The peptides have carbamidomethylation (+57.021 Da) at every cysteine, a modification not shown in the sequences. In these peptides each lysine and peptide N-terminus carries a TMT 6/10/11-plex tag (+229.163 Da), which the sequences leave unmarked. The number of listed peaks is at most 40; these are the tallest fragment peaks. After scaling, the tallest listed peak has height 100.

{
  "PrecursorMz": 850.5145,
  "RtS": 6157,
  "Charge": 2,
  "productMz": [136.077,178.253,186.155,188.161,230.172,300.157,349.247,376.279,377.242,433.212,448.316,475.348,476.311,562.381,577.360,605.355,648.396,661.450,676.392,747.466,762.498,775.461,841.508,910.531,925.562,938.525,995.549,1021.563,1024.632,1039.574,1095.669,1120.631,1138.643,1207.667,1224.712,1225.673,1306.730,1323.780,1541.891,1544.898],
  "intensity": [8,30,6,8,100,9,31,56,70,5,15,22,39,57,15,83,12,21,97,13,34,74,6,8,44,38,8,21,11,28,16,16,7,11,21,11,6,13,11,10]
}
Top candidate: FVEAVYTVSVK
Confidence: secure, 99%
PTMs: only the fixed ones
Calculated mass: 1698.9962 Da
Error: +10.7 ppm
Share of listed intensity explained: 93%
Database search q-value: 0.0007
Protein: Putative cell wall binding repeat 2-containing protein (Dhaf_4483, B8FWI6)
Order taken from the database: none
What each peak is:
mz,ion
376.279,y1
475.348,y2
562.381,y3
661.450,y4
762.498,y5
925.562,y6
1024.632,y7
1095.669,y8
1224.712,y9
1323.780,y10
377.242,b1
476.311,b2
605.355,b3
676.392,b4
775.461,b5
938.525,b6
1039.574,b7
1138.643,b8
1225.673,b9
1021.563,b7-H2O
1120.631,b8-H2O
1207.667,b9-H2O
1306.730,b10-H2O
349.247,a1
448.316,a2
577.360,a3
648.396,a4
747.466,a5
910.531,a6
841.508,p-H2O++
300.157,VEA internal
136.077,Y immonium
230.172,whole tag

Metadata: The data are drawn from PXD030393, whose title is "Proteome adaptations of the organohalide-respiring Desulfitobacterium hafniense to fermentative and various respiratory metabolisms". The origin of the sample is Desulfitobacterium hafniense DCB-2. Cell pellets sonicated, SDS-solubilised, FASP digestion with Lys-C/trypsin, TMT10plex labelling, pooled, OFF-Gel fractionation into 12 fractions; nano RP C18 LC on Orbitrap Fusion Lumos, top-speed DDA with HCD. Proteins were cut into peptides with trypsin. The instrument in this experiment was Orbitrap Fusion Lumos; ions were fragmented by HCD.